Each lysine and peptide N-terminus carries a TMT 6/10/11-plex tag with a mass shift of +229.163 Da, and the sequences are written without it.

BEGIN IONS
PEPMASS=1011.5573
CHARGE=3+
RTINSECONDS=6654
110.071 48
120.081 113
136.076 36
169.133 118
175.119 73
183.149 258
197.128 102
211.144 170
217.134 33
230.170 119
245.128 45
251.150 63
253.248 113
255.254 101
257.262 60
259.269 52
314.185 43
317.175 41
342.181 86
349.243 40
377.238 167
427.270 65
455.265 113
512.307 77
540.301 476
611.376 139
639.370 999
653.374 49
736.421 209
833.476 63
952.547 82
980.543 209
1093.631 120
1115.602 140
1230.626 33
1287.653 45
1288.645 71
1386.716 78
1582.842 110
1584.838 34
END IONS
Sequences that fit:
1. FYVPPFLPIFPVVGDYWILHLDR [firm]
PTMs: only the fixed ones; Precursor mass error: -2.2 ppm; Cleavages seen: 14 of 22; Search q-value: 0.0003; Source protein: Lipocalin/cytosolic fatty-acid binding domain-containing protein (KIW84_040233, A0A9D4X6I8); Organism: Pisum sativum; Order not shown by the fragments: P8-F10, P11-V12, Y16-I18, L19-D22
Annotation: 110.07 Imm-H, 120.08 Imm-F, 136.08 Imm-Y, 169.13 int(VP-CO), 175.12 y1, 183.15 int(LP-CO), 197.13 int(VP), 211.14 int(LP), 217.13 int(PF-CO), 230.17 cleaved tag, 245.13 int(PF), 251.15 int(LH), 342.18 int(PPF), 349.24 a1, 377.24 b1, 455.27 int(PPFL), 512.31 a2, 540.30 b2, 611.38 a3, 639.37 b3, 653.37 y5, 736.42 b4, 833.48 b5, 952.55 a6, 980.54 b6, 1093.63 b7, 1115.60 y8, 1230.63 y9, 1287.65 y10, 1386.72 y11, 1582.84 y13

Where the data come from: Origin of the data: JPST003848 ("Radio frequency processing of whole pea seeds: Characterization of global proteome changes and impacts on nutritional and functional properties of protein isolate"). The sample under study is from Lathyrus oleraceus subsp. oleraceus. Conditions of this sample: material: seed protein isolate. Proteins were proteolysed with trypsin. The instrument used was Q Exactive.